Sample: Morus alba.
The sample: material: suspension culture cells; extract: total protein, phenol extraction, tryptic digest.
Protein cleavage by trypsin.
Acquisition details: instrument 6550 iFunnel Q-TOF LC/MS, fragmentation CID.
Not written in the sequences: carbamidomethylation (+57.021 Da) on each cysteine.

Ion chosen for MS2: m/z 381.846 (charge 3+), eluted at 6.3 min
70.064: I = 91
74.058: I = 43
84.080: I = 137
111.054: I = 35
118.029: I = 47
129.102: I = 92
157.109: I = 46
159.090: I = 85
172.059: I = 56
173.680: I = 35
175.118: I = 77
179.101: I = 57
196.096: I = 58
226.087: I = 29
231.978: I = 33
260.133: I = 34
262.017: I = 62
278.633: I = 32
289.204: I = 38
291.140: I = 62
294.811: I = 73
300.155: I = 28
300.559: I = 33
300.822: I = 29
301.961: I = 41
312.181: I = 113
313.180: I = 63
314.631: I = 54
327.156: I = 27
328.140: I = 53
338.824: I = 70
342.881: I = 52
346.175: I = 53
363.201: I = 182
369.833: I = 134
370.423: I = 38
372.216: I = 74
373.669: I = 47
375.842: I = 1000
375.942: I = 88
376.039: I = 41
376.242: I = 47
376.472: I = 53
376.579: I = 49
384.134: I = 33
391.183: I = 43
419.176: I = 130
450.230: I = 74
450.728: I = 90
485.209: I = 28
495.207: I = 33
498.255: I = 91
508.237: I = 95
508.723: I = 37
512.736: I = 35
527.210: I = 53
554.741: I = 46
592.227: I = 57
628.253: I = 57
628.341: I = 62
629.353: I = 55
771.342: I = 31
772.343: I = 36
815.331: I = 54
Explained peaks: 175.12: y1, 312.18: y2, 498.26: y3, 300.16: y4 2+, 771.34: y6, 450.23: y7 2+, 485.21: b8 2+, 157.11: y1-H2O, 527.21: b5-H2O, 628.25: b6-H2O, 314.63: b6-H2O 2+, 815.33: b7-NH3, 375.84: p-H2O 3+, 74.06: immonium T, 84.08: immonium K-NH3, 159.09: immonium W
Putative peptide: EDKGDTWHR [secure, 98%]
Modified residues: none
Chemical formula: C48H70N16O17
Matched intensity: 42%
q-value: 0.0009
Precursor neutral mass: 1142.516 Da
Cleavage: one end was not made by the enzyme
Order taken from the database: E1-D2, G4-D5